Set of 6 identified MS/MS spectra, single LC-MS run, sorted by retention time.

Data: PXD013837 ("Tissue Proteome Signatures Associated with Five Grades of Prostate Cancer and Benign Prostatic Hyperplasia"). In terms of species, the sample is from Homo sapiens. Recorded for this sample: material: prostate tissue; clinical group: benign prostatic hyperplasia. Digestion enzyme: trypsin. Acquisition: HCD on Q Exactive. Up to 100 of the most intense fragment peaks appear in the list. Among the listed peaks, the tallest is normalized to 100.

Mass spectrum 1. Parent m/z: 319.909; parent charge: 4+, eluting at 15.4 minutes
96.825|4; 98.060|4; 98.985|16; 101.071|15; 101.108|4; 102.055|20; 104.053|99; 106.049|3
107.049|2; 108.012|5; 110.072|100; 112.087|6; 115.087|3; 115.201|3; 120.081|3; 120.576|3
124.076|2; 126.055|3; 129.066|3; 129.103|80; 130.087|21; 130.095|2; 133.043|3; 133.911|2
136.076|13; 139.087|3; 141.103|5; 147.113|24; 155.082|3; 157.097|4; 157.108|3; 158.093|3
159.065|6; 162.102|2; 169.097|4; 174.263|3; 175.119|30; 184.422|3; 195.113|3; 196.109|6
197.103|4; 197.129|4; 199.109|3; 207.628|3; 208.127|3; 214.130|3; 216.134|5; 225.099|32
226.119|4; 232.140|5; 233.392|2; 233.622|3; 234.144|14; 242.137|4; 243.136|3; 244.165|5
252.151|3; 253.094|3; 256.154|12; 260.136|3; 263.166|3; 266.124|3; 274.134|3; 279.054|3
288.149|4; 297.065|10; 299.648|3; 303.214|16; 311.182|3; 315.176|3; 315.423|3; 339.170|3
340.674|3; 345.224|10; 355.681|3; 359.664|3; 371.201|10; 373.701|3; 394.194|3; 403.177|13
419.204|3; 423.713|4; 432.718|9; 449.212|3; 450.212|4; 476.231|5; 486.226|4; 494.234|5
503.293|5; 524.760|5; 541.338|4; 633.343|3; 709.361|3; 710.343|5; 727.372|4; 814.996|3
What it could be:
1) MPPSHQLDHSK: 99%
Monoisotopic mass: 1275.6030 Da | Matched intensity: 52% | Protein's organism: Homo sapiens
Peak assignments: 147.113 -> y1 +K, 234.144 -> y2 +S, 371.201 -> y3 +H, 486.226 -> y4 +D, 727.372 -> y6 +QL, 432.718 -> y7(2+) +H, 476.231 -> y8(2+) +S, 524.760 -> y9(2+) +P, 129.103 -> y1-18, 130.087 -> y1-17, 216.134 -> y2-18, 709.361 -> y6-18, 710.343 -> y6-17, 355.681 -> y6-17(2+), 423.713 -> y7-18(2+), 419.204 -> internal PPSH, 494.234 -> internal HQLD, 101.071 -> Q immonium, 101.108 -> K immonium, 104.053 -> M immonium, 110.072 -> H immonium

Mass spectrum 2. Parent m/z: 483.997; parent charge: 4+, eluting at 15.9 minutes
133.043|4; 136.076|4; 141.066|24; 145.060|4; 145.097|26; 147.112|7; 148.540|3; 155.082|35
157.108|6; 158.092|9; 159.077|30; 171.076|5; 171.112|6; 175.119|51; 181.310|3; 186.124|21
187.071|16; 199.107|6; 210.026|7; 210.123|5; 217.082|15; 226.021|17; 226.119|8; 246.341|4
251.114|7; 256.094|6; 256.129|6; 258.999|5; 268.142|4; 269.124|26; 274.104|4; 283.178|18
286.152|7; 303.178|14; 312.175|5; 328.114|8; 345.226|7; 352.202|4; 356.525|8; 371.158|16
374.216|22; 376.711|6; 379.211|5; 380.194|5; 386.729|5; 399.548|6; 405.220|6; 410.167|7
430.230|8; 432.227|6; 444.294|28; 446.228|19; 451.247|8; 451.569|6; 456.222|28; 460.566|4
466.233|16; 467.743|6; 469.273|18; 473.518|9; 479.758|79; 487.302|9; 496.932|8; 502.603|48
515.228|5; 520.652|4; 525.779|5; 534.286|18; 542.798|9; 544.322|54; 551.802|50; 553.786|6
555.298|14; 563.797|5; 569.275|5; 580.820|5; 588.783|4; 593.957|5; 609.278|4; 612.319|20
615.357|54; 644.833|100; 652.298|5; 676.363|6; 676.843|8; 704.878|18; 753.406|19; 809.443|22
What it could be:
1) GPTGDPGKNGDKGHAGLAGAR: 99%
Monoisotopic mass: 1931.9562 Da | Matched intensity: 40% | Protein's organism: Homo sapiens
Peak assignments: 175.119 -> y1 +R, 303.178 -> y3 +GA, 374.216 -> y4 +A, 487.302 -> y5 +L, 544.322 -> y6 +G, 615.357 -> y7 +A, 376.711 -> y8(2+) +H, 809.443 -> y9 +G, 405.220 -> y9(2+), 469.273 -> y10(2+) +K, 555.298 -> y12(2+) +GD, 612.319 -> y13(2+) +N, 676.363 -> y14(2+) +K, 451.247 -> y14(3+), 704.878 -> y15(2+) +G, 753.406 -> y16(2+) +P, 502.603 -> y16(3+), 155.082 -> b2 +GP, 256.129 -> b3 +T, 157.108 -> y1-18, 158.092 -> y1-17, 286.152 -> y3-17, 410.167 -> b5-18, 256.094 -> internal TGD-18, 274.104 -> internal TGD, 283.178 -> internal PGK, 371.158 -> internal PTGD, 379.211 -> internal HAGL

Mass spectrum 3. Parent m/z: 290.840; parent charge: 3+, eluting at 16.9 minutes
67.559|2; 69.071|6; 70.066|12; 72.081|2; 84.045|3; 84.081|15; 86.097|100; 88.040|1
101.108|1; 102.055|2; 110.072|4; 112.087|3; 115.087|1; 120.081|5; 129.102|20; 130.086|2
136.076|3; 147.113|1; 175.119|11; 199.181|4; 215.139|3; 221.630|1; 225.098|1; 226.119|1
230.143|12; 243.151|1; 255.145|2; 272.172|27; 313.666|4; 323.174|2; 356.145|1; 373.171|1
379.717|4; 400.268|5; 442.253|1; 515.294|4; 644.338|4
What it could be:
1) LIEDKPR: 99%
Monoisotopic mass: 869.4971 Da | Matched intensity: 73% | Protein's organism: Homo sapiens
Peak assignments: 175.119 -> y1 +R, 272.172 -> y2 +P, 400.268 -> y3 +K, 515.294 -> y4 +D, 644.338 -> y5 +E, 255.145 -> y2-17, 313.666 -> y5-18(2+), 199.181 -> a2, 373.171 -> internal EDK, 70.066 -> P immonium, 84.045 -> E-18 immonium, 84.081 -> K-17 immonium, 86.097 -> L/I immonium, 88.040 -> D immonium, 101.108 -> K immonium, 102.055 -> E immonium, 112.087 -> R-17 immonium

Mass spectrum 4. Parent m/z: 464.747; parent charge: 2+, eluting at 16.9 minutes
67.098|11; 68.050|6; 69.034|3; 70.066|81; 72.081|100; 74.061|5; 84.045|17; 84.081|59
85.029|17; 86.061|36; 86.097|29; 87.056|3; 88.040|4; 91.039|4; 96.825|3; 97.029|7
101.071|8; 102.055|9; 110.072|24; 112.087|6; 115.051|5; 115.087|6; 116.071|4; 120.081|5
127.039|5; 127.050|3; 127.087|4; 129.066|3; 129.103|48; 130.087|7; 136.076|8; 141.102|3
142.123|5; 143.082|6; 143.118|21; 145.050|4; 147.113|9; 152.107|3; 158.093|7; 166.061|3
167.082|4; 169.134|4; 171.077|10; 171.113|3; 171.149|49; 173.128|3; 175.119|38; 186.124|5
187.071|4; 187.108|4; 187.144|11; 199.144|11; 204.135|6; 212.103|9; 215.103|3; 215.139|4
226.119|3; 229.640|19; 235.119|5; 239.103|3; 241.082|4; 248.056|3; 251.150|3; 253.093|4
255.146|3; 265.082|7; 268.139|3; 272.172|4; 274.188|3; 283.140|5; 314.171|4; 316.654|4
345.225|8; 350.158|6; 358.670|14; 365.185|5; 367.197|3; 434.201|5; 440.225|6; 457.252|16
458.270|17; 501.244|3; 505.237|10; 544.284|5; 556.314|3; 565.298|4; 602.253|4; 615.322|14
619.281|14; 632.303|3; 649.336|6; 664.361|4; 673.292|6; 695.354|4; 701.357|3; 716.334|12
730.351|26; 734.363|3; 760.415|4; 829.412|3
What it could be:
1) VVDASPGQR: 99%
Monoisotopic mass: 927.4774 Da | Matched intensity: 39% | Protein's organism: Homo sapiens
Peak assignments: 175.119 -> y1 +R, 457.252 -> y4 +PGQ, 544.284 -> y5 +S, 615.322 -> y6 +A, 730.351 -> y7 +D, 829.412 -> y8 +V, 199.144 -> b2 +VV, 314.171 -> b3 +D, 158.093 -> y1-17, 440.225 -> y4-17, 367.197 -> b4-18, 171.149 -> a2, 283.140 -> internal PGQ, 70.066 -> P immonium, 72.081 -> V immonium, 84.045 -> Q-17 immonium, 88.040 -> D immonium, 101.071 -> Q immonium, 112.087 -> R-17 immonium

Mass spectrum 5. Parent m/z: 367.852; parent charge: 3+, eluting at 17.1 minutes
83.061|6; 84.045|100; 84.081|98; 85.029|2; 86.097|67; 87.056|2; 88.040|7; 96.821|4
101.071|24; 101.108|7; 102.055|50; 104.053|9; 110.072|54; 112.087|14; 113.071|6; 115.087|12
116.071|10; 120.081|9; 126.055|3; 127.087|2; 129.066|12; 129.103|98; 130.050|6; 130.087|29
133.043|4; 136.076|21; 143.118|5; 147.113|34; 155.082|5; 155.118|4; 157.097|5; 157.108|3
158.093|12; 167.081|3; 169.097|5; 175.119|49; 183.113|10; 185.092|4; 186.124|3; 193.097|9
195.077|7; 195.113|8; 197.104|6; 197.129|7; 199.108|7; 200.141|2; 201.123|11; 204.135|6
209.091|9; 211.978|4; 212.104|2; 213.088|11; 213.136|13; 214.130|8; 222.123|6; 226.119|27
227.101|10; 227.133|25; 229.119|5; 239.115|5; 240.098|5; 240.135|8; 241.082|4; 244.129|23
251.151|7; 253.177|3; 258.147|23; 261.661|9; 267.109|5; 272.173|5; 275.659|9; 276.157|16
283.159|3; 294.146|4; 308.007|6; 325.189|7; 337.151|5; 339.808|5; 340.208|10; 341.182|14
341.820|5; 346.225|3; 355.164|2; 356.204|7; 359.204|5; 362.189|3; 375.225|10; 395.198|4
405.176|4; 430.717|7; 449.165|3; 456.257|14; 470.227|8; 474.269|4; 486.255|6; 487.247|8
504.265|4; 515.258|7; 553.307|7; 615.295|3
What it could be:
1) KDPEQEVEK: 99%
Monoisotopic mass: 1100.5350 Da | Matched intensity: 47% | Protein's organism: Homo sapiens
Peak assignments: 147.113 -> y1 +K, 276.157 -> y2 +E, 375.225 -> y3 +V, 504.265 -> y4 +E, 244.129 -> b2 +KD, 341.182 -> b3 +P, 470.227 -> b4 +E, 129.103 -> y1-18, 130.087 -> y1-17, 258.147 -> y2-18, 486.255 -> y4-18, 487.247 -> y4-17, 615.295 -> y5-17, 226.119 -> b2-18, 227.101 -> b2-17, 355.164 -> b6-18(2+), 101.108 -> a1, 84.045 -> E-18 immonium, 84.081 -> K-17 immonium, 88.040 -> D immonium, 101.071 -> Q immonium, 102.055 -> E immonium

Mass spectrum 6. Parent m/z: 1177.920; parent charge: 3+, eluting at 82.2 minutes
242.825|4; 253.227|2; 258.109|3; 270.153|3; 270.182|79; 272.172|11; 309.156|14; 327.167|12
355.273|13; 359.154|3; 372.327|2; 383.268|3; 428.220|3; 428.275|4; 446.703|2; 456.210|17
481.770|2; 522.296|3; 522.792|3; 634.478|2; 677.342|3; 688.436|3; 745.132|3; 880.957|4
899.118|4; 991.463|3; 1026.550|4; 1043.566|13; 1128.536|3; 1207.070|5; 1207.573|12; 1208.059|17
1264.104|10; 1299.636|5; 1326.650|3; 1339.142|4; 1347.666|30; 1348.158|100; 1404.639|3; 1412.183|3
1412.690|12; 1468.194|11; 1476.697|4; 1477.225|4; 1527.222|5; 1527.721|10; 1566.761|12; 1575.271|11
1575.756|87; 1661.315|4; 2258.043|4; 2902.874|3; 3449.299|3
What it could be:
1) VLGLPTQEPALGTTC[+57.0215]YASGWGSIEPEEFLRPR: 90%
Monoisotopic mass: 3530.7504 Da | Matched intensity: 43% | Protein's organism: Homo sapiens
Peak assignments: 272.172 -> y2 +PR, 428.275 -> y3 +R, 688.436 -> y5 +FL, 1043.566 -> y8 +PEE, 522.296 -> y8(2+), 1207.070 -> y21(2+), 1347.666 -> y24(2+) +PAL, 1412.183 -> y25(2+) +E, 1575.271 -> y28(2+) +PTQ, 270.182 -> b3 +VLG, 383.268 -> b4 +L, 1026.550 -> y8-17, 1339.142 -> y24-17(2+), 1566.761 -> y28-17(2+), 355.273 -> a4, 309.156 -> internal PTQ-18, 327.167 -> internal PTQ, 456.210 -> internal PTQE, 1207.573 -> y21(2+) isotope